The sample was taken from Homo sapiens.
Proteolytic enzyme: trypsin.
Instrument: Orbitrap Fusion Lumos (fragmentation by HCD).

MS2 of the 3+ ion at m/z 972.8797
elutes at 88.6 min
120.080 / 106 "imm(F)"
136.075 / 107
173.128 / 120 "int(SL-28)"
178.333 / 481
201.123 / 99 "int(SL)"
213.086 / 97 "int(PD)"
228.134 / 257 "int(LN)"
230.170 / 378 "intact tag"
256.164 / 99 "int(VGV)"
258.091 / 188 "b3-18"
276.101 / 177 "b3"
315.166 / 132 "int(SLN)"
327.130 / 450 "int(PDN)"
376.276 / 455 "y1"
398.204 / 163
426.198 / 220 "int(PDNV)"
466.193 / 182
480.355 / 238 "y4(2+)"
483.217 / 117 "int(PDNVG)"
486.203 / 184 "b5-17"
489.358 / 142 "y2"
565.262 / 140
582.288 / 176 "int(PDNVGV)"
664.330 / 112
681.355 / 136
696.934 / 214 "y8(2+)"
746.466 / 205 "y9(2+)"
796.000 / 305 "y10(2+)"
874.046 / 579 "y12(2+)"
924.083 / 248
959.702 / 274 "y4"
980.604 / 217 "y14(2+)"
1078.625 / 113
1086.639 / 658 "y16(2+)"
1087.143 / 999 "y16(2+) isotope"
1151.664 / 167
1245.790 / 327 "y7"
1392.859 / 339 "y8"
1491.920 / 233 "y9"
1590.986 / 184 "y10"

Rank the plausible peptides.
{"GMSLNLEPDNVGVVVFGNDK(+229.16)LIK(+229.16)": "very high"}

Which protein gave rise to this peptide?
ATP synthase F(1) complex subunit alpha, mitochondrial (ATP5F1A, P25705), residues 104 to 126.

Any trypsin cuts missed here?
1 found, after K20.

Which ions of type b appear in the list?
b3.

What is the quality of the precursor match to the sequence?
Theoretical m/z = 972.8805, thus error = -0.8 ppm.